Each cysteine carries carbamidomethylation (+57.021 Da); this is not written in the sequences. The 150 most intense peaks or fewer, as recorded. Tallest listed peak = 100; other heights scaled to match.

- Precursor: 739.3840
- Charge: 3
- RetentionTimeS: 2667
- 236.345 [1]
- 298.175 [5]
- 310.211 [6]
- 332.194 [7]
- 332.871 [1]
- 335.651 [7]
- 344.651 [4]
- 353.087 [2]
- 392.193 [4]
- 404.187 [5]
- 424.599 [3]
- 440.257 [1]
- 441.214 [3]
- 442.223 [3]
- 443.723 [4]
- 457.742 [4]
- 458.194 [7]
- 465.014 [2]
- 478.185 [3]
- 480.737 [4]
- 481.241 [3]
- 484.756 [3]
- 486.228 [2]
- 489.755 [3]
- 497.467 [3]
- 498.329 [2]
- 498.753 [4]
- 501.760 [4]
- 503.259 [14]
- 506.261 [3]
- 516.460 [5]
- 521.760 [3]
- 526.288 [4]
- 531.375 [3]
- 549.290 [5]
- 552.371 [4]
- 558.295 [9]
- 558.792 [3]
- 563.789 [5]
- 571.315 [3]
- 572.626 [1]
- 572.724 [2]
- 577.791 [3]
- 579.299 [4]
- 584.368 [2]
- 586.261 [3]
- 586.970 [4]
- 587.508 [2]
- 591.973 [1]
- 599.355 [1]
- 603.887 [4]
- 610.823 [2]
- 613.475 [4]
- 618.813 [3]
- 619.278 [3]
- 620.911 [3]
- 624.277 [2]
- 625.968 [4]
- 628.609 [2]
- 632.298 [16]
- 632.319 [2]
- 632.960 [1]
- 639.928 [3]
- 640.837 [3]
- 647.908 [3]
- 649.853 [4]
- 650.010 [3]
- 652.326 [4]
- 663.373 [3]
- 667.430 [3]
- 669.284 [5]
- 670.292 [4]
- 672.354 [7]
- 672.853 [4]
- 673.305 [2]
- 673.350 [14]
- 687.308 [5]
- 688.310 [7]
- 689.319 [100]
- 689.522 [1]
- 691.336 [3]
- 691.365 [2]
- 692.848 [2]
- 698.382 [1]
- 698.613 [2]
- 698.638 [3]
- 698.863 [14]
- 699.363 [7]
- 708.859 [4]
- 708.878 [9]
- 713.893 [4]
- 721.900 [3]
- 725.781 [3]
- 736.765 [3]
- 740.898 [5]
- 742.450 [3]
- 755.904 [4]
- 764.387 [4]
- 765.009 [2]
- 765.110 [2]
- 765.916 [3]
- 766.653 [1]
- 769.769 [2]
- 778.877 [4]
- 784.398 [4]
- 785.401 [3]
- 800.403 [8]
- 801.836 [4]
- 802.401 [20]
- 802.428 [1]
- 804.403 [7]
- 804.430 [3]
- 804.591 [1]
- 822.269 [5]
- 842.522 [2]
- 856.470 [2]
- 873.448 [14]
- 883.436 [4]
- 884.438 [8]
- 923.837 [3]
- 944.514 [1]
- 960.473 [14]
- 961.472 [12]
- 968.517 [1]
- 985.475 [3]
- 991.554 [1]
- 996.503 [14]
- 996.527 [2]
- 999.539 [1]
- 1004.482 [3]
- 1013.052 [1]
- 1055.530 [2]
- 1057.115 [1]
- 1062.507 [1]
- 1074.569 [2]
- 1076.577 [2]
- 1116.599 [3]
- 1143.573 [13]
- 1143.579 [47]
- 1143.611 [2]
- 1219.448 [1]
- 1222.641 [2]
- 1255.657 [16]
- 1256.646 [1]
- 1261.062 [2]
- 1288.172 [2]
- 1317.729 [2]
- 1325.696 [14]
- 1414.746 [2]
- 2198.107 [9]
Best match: REGDQTPVLFLSALGEVNDR
Assignment confidence: near certain
Chemical formula: C95H154N28O33 | Matched intensity: 51% | Cleavages seen: 13 of 19 | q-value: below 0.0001 | From protein: Two-component response regulator (CCNA_02845, A0A0H3CD88) | Species: Caulobacter vibrioides | Measured neutral mass: 2215.130 Da
Annotation:
- y3, 404.187
- y4, 503.259
- y5, 632.298
- y6, 689.319
- y7, 802.401
- y8, 873.448
- y9, 960.473
- y9++, 480.737
- y11++, 610.823
- b4, 458.194
- b5, 586.261
- b6, 687.308
- b8, 883.436
- b8++, 442.223
- b9, 996.503
- b9++, 498.753
- b10, 1143.579
- b12++, 672.354
- b13, 1414.746
- y4-NH3, 486.228
- y7-H2O, 784.398
- y10-H2O, 1055.530
- b6-H2O, 669.284
- b9-H2O++, 489.755
- b10-NH3++, 563.789
- b12-H2O, 1325.696
- b13-H2O++, 698.863
- b14-NH3++, 755.904
- a9, 968.517
- int. TPV, 298.175
- int. PVL, 310.211
- y9++ iso1, 481.241
- b6-H2O iso1, 670.292
- b12++ iso1, 672.853
- b13-H2O++ iso1, 699.363
- y7-H2O iso1, 785.401
- y9 iso1, 961.472

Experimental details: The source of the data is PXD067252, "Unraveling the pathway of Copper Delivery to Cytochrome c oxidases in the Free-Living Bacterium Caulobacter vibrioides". The sample was sourced from Caulobacter vibrioides NA1000. Conditions of this sample: strain: NA1000; material: whole cells. Protease for the digest: trypsin. Analysis was carried out on timsTOF Pro.